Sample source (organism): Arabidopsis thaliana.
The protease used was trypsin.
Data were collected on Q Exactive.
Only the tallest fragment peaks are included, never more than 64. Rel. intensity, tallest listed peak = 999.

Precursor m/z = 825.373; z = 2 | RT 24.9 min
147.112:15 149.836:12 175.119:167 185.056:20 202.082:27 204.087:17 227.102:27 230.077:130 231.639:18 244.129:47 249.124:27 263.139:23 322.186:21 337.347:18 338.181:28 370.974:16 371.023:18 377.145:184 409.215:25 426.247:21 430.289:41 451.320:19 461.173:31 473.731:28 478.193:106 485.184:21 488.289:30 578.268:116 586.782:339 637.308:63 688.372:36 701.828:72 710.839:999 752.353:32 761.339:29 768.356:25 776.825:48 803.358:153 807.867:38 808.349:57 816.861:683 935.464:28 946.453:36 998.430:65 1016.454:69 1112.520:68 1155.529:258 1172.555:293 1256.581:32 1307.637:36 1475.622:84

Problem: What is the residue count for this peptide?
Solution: 13 residues in total.

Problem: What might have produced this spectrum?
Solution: NDFTPEEEEEVRR 99%

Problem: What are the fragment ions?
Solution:
- 175.119: y1
- 430.289: y3
- 688.372: y5
- 409.215: y6^2+
- 946.453: y7
- 473.731: y7^2+
- 1172.555: y9
- 586.782: y9^2+
- 637.308: y10^2+
- 710.839: y11^2+
- 768.356: y12^2+
- 230.077: b2
- 377.145: b3
- 478.193: b4
- 1475.622: b12
- 1155.529: y9-17
- 578.268: y9-17^2+
- 1256.581: y10-17
- 701.828: y11-18^2+
- 202.082: a2
- 816.861: p-17^2+
- 227.102: int. PE
- 249.124: int. FT

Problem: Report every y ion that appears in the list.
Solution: y1, y3, y5, y6, y7, y9, y10, y11 and y12.

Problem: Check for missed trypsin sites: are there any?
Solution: 1 altogether: after R12.

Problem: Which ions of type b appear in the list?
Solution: b2, b3, b4 and b12.